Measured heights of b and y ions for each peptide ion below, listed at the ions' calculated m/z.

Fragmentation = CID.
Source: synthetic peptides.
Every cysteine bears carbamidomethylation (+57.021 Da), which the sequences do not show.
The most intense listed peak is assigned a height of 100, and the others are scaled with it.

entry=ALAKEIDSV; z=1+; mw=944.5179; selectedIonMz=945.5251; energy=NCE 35
Mass | rel. int. % | Annotation
----- | ----- | -----
384.26 | 7 | b4
513.30 | 32 | b5
562.27 | 1 | y5
626.39 | 62 | b6
690.37 | 21 | y6
741.41 | 100 | b7
761.40 | 22 | y7
828.45 | 43 | b8

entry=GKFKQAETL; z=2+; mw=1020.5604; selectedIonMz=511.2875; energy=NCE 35
Mass | rel. int. % | Annotation
----- | ----- | -----
186.12 | 32 | b2
231.15 | 4 | b4++
233.15 | 54 | y2
330.70 | 4 | b6++
333.19 | 16 | b3
345.20 | 2 | y6++
362.19 | 5 | y3
395.22 | 15 | b7++
418.73 | 8 | y7++
433.23 | 4 | y4
445.74 | 100 | b8++
461.29 | 20 | b4
482.78 | 5 | y8++
561.29 | 10 | y5
589.35 | 14 | b5
660.38 | 24 | b6
689.38 | 27 | y6
789.43 | 81 | b7
836.45 | 84 | y7
890.47 | 12 | b8

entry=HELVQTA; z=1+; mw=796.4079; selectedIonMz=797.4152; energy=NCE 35
Mass | rel. int. % | Annotation
----- | ----- | -----
267.11 | 20 | b2
319.16 | 3 | y3
380.19 | 28 | b3
479.26 | 90 | b4
531.31 | 7 | y5
607.32 | 100 | b5
660.36 | 6 | y6
708.37 | 66 | b6

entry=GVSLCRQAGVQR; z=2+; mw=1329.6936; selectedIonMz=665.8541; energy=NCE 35
Mass | rel. int. % | Annotation
----- | ----- | -----
244.13 | 18 | b3
303.18 | 21 | y2
329.69 | 6 | y6++
357.21 | 6 | b4
402.25 | 9 | y3
407.74 | 21 | y7++
436.72 | 3 | b8++
459.27 | 74 | y4
465.23 | 12 | b9++
487.75 | 6 | y8++
514.77 | 6 | b10++
517.24 | 9 | b5
530.30 | 68 | y5
544.29 | 26 | y9++
578.80 | 24 | b11++
587.81 | 15 | y10++
637.34 | 29 | y11++
658.36 | 91 | y6
673.35 | 26 | b6
801.40 | 29 | b7
814.46 | 3 | y7
872.44 | 53 | b8
929.46 | 24 | b9
974.49 | 3 | y8
1028.53 | 79 | b10
1156.59 | 100 | b11
1174.61 | 29 | y10

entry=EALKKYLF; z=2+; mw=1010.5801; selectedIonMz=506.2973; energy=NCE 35
Mass | rel. int. % | Annotation
----- | ----- | -----
166.09 | 67 | y1
279.17 | 33 | y2
349.72 | 17 | y5++
406.26 | 83 | y6++
423.76 | 100 | b7++
442.27 | 100 | b4
570.36 | 67 | b5
698.42 | 50 | y5
811.51 | 33 | y6
846.51 | 67 | b7

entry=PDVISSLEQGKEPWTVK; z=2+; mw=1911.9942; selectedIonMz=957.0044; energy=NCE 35
Mass | rel. int. % | Annotation
----- | ----- | -----
312.16 | 18 | b3
347.23 | 7 | y3
425.24 | 11 | b4
472.76 | 1 | y8++
512.27 | 9 | b5
533.31 | 7 | y4
536.79 | 4 | y9++
577.81 | 3 | b11++
599.30 | 5 | b6
601.31 | 2 | y10++
630.36 | 100 | y5
642.33 | 3 | b12++
657.86 | 1 | y11++
690.85 | 2 | b13++
701.37 | 6 | y12++
712.39 | 10 | b7
744.89 | 27 | y13++
759.40 | 27 | y6
783.89 | 5 | b14++
801.43 | 31 | y14++
834.42 | 13 | b15++
841.43 | 27 | b8
850.96 | 87 | y15++
883.95 | 14 | b16++
887.50 | 13 | y7
908.48 | 12 | y16++
944.52 | 51 | y8
969.49 | 15 | b9
1026.51 | 9 | b10
1072.58 | 27 | y9
1154.61 | 29 | b11
1201.62 | 49 | y10
1283.65 | 86 | b12
1314.71 | 19 | y11
1380.70 | 2 | b13
1401.74 | 23 | y12
1488.77 | 36 | y13
1566.78 | 17 | b14
1601.85 | 4 | y14
1667.83 | 9 | b15
1700.92 | 1 | y15
1766.90 | 4 | b16

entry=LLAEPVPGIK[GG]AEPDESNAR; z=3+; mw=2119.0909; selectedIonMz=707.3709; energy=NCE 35
Mass | rel. int. % | Annotation
----- | ----- | -----
227.18 | 6 | b2
298.21 | 4 | b3
394.68 | 6 | y7++
427.26 | 11 | b4
447.23 | 1 | y4
576.27 | 3 | y5
615.79 | 3 | y10++
623.38 | 10 | b6
666.88 | 4 | b12++
691.30 | 1 | y6
749.37 | 42 | y13++
788.35 | 15 | y7
798.90 | 2 | y14++
847.43 | 88 | y15++
890.53 | 3 | b9
911.95 | 9 | y16++
917.40 | 2 | y8
947.47 | 100 | y17++
988.43 | 2 | y9
1004.01 | 3 | y18++
1332.75 | 1 | b12

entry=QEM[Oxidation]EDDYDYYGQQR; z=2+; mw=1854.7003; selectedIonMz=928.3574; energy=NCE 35
Mass | rel. int. % | Annotation
----- | ----- | -----
303.18 | 9 | y2
405.14 | 2 | b3
431.24 | 9 | y3
488.26 | 91 | y4
534.19 | 2 | b4
649.21 | 4 | b5
651.32 | 100 | y5
764.24 | 7 | b6
799.81 | 17 | y12++
814.38 | 78 | y6
864.33 | 20 | y13++
1042.33 | 15 | b8
1092.47 | 39 | y8
1205.39 | 15 | b9
1207.50 | 30 | y9
1322.53 | 15 | y10
1368.46 | 17 | b10
1451.57 | 11 | y11
1553.54 | 2 | b12
1598.61 | 9 | y12
1681.60 | 2 | b13

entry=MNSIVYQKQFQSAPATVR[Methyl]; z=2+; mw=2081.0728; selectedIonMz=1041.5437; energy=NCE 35
Mass | rel. int. % | Annotation
----- | ----- | -----
333.12 | 5 | b3
389.25 | 5 | y3
460.29 | 2 | y4
495.77 | 1 | y9++
545.28 | 9 | b5
557.34 | 60 | y5
559.80 | 2 | y10++
620.31 | 1 | b10++
623.85 | 2 | y11++
628.38 | 25 | y6
684.34 | 5 | b11++
687.88 | 10 | y12++
708.34 | 3 | b6
715.41 | 50 | y7
769.41 | 23 | y13++
811.90 | 2 | b14++
818.94 | 37 | y14++
836.40 | 9 | b7
843.47 | 45 | y8
847.42 | 2 | b15++
875.49 | 11 | y15++
897.95 | 5 | b16++
919.00 | 25 | y16++
947.48 | 5 | b17++
964.49 | 8 | b8
976.02 | 10 | y17++
990.54 | 64 | y9
1092.55 | 18 | b9
1118.60 | 100 | y10
1239.62 | 11 | b10
1246.69 | 78 | y11
1367.68 | 19 | b11
1374.75 | 41 | y12
1454.71 | 10 | b12
1525.75 | 37 | b13
1537.81 | 49 | y13
1622.80 | 1 | b14
1636.88 | 25 | y14
1693.84 | 2 | b15
1749.96 | 1 | y15
1794.88 | 1 | b16
1893.95 | 12 | b17